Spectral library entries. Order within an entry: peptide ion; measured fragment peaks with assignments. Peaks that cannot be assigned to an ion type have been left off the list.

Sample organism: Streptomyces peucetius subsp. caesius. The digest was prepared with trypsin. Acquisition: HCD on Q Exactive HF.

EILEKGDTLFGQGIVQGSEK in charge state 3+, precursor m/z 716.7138
158.093 | 116 int GQ-CO
171.113 | 155 int GI
185.165 | 232 int IV-CO
186.088 | 315 int GQ
205.098 | 110 int FG
213.160 | 122 int IV
215.139 | 863 a2
225.124 | 100 b2-H2O
228.135 | 186 int VQ
243.109 | 192 int GQG
243.135 | 374 b2
258.146 | 120 y2-H2O
299.172 | 107 int QGI
333.156 | 113 int FGQ
363.189 | 106 y3
402.199 | 130 y4-H2O
420.210 | 522 y4
464.247 | 110 y9-H2O^2
530.258 | 159 y5-H2O
531.239 | 320 y5-NH3
548.265 | 348 y5
647.336 | 1000 y6
760.422 | 335 y7
817.442 | 956 y8
868.443 | 253 b8-H2O
886.442 | 162 b8
928.479 | 99 y9-NH3
929.476 | 106 y9-NH3 13C
953.498 | 138 y18^2
981.522 | 183 b9-H2O
985.486 | 138 y10-NH3
1002.523 | 480 y10
1149.588 | 185 y11
P(correct): 0.99

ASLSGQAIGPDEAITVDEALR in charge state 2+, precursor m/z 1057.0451
158.092 | 31 y1-NH3
175.119 | 245 y1
186.087 | 36 int GQ
201.123 | 51 int SL
245.076 | 32 int DE
254.150 | 66 b3-H2O
257.125 | 60 int GQA
273.119 | 89 int SGQ
324.120 | 32 int PDE-H2O
341.183 | 33 b4-H2O
342.131 | 38 int PDE
344.156 | 96 int SGQA
359.192 | 31 b4
359.240 | 70 y3
413.169 | 31 int PDEA
488.284 | 170 y4
526.262 | 154 b6-H2O
544.270 | 39 b6
597.302 | 105 b7-H2O
598.290 | 51 b7-NH3
603.314 | 67 y5
615.311 | 94 b7
702.375 | 47 y6
710.378 | 31 b8-H2O
728.391 | 31 b8
803.427 | 142 y7
916.515 | 66 y8
987.544 | 76 y9
1116.593 | 114 y10
1231.612 | 41 y11
1328.670 | 262 y12
1367.676 | 41 y13-H2O
1385.691 | 1000 y13
1498.775 | 261 y14
1569.815 | 132 y15
P(correct): 0.99

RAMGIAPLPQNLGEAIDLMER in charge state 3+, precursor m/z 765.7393
169.097 | 62 int AP
171.113 | 32 int GI
175.119 | 189 y1
183.149 | 111 int PL-CO
198.124 | 71 int PQ-CO
200.140 | 55 int NL-CO
211.145 | 60 int PL
226.119 | 437 int PQ
228.135 | 48 int NL
229.119 | 33 int ID
300.155 | 47 int LGE
304.162 | 40 y2
340.161 | 420 int PQN
416.206 | 33 b4
435.200 | 64 y3
453.246 | 132 int LPQN
501.297 | 96 a5
529.292 | 155 b5
548.287 | 340 y4
572.337 | 120 a6
600.330 | 543 b6
631.859 | 67 b12^2
697.381 | 56 b7
734.861 | 41 y13-NH3^2
735.362 | 44 y13-NH3^2 13C
743.367 | 60 y13^2
776.398 | 170 y6
782.471 | 689 a8
810.467 | 1000 b8
847.436 | 270 y7
976.476 | 144 y8
1033.500 | 692 y9
1146.584 | 157 y10
1149.615 | 72 b11
1243.595 | 42 y11-NH3
1260.630 | 207 y11
1371.649 | 38 y12-NH3
1468.717 | 35 y13-NH3
1485.743 | 90 y13
P(correct): 0.99

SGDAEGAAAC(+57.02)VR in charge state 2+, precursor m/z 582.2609
117.066 | 53 a2
145.061 | 233 b2
159.077 | 71 int DA-CO
173.092 | 49 int AE-CO
175.120 | 155 y1
187.072 | 89 int DA
201.087 | 106 int AE
242.077 | 46 b3-H2O
258.109 | 58 int AEG
260.088 | 519 b3
274.189 | 58 y2
313.115 | 37 b4-H2O
331.126 | 115 b4
417.191 | 38 y3-NH3
434.221 | 81 y3
505.255 | 174 y4
576.292 | 323 y5
647.340 | 159 y6
704.351 | 1000 y7
815.377 | 51 y8-H2O
833.394 | 326 y8
904.433 | 114 y9
P(correct): 0.99

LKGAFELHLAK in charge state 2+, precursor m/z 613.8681
86.097 | 269 immonium L/I
102.055 | 46 immonium E
110.072 | 155 immonium H
120.081 | 68 immonium F
129.103 | 1000 y1-H2O
130.087 | 46 y1-NH3
147.113 | 93 y1
200.139 | 33 y2-H2O
201.124 | 39 y2-NH3
218.150 | 99 y2
242.187 | 65 b2
468.294 | 52 y4
557.325 | 132 y10^2
985.550 | 219 y9
P(correct): 0.99